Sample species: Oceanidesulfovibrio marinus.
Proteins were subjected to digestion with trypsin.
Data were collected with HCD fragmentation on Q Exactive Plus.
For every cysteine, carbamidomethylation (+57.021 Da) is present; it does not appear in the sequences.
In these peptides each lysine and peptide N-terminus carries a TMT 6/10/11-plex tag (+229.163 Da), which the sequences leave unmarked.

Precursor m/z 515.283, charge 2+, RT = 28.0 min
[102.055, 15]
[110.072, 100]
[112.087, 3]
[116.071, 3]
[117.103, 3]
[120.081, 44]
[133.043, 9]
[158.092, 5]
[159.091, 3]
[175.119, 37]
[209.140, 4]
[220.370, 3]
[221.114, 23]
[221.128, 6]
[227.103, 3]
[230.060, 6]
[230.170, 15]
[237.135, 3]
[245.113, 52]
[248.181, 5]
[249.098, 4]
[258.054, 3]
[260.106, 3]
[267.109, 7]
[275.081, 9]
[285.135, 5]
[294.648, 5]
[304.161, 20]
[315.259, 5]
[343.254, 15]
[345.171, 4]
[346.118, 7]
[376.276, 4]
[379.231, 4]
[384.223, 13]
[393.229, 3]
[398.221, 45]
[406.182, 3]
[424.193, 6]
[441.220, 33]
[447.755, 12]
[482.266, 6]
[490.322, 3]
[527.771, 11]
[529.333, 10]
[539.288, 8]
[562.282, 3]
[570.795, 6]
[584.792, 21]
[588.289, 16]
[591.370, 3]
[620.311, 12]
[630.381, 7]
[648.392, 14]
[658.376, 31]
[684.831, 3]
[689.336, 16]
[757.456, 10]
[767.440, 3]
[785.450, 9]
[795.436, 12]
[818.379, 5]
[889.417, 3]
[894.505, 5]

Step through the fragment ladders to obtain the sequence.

The precursor is at m/z 515.283, its charge is 2+, and its neutral mass is 1028.551 Da.

The b ions, taken from the N-terminus, build up from a proton (1.007):
b1 343.254: +342.247 = L/I with the terminal +229.16
b2 490.322: +147.068 = F
b3 591.370: +101.048 = T
b4 648.392: +57.022 = G
b5 785.450: +137.058 = H
How far from the last b ion to MH+ minus water? 226.10 = a mass that would fit E + P

Putting the steps together: LFTGH[226.10 Da]. This is not a full sequence. L stands for leucine or isoleucine, which have the same mass.

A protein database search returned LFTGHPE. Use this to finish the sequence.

PE weighs 226.095, for the gap of 226.10.
Calculated mass 1028.549 Da; observed 1028.551 Da.

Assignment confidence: 90%
Peak assignments:
* 110.07 = Imm-H
* 245.11 = y2
* 120.08 = Imm-F
* 343.25 = b1
* 102.06 = Imm-E
* 230.17 = whole tag
* 648.39 = b4
* 384.22 = b5-H2O++
* 757.46 = a5
* 785.45 = b5
* 630.38 = b4-H2O
* 315.26 = a1
* 767.44 = b5-H2O
* 393.23 = b5++
* 591.37 = b3
* 490.32 = b2
* 227.10 = y2-H2O